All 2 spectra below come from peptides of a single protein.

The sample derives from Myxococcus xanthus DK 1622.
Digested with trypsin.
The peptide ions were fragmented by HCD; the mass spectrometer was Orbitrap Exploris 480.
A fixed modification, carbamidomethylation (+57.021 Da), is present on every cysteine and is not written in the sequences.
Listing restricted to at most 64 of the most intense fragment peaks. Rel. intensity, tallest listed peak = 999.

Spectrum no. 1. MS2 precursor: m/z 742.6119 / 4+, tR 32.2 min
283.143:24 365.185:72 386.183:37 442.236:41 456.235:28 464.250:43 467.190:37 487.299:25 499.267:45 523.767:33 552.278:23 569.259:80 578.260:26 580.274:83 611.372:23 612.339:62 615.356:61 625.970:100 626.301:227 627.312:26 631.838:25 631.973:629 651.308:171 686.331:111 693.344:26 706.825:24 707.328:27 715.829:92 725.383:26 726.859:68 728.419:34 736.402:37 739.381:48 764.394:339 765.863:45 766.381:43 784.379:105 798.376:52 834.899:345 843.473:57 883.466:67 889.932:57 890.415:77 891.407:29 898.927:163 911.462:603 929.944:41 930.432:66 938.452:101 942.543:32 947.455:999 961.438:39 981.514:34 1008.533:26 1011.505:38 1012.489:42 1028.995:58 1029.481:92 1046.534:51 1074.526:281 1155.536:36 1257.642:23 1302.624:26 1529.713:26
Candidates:
  AEEHLALFYPQTDAERDELFQVMSK: 99%
Peak identities: y3 at 365.185; b8^2 at 456.235; y4 at 464.250; b4 at 467.190; a5 at 552.278; b5 at 580.274; y16^3 at 631.973; b6 at 651.308; y17^3 at 686.331; y12^2 at 726.859; a7 at 736.402; y6 at 739.381; b7 at 764.394; y13^2 at 784.379; y14^2 at 834.899; a8 at 883.466; y15-18^2 at 889.932; y15-17^2 at 890.415; y15^2 at 898.927; b8 at 911.462; y16-18^2 at 938.452; y16^2 at 947.455; y8 at 981.514; y17^2 at 1028.995; a9 at 1046.534; b9 at 1074.526
Further peaks fit a co-eluting peptide: QPNTVENAATEMVDLGAGGVVR (3+), giving y5 at 487.299; y7 at 615.356; y9 at 843.473; y10 at 942.543; b11 at 1155.536

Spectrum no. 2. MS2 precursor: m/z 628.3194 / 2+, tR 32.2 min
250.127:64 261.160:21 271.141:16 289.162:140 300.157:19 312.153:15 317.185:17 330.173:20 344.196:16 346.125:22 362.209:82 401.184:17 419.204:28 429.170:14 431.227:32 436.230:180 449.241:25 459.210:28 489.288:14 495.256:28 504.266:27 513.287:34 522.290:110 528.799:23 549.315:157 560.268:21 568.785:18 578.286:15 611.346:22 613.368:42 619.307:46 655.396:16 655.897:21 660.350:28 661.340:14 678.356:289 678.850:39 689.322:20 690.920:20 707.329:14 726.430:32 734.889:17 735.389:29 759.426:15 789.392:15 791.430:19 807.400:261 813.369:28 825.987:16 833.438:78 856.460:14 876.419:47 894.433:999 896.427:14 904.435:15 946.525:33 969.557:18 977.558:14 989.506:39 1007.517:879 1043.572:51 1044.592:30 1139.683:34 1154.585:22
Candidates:
  TFLSEELFGGR: 99%
Peak identities: int(FL) at 261.160; y3 at 289.162; b3-18 at 344.196; int(SEE) at 346.125; b3 at 362.209; y4-17 at 419.204; b4-18 at 431.227; y4 at 436.230; b4 at 449.241; int(LSEE) at 459.210; y9-18^2 at 495.256; y9^2 at 504.266; y5 at 549.315; b5-18 at 560.268; y10-18^2 at 568.785; b5 at 578.286; y6-18 at 660.350; y6 at 678.356; b6-18 at 689.322; b6 at 707.329; y7-18 at 789.392; y7 at 807.400; y8-18 at 876.419; y8 at 894.433; y9-18 at 989.506; y9 at 1007.517; y10 at 1154.585

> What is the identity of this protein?
Uncharacterized AAA domain-containing protein ycf46 (MXAN_5695, Q1D0J0).

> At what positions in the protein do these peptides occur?
TFLSEELFGGR (61-71), AEEHLALFYPQTDAERDELFQVMSK (450-474).

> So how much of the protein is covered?
36 of its 585 residues (6%).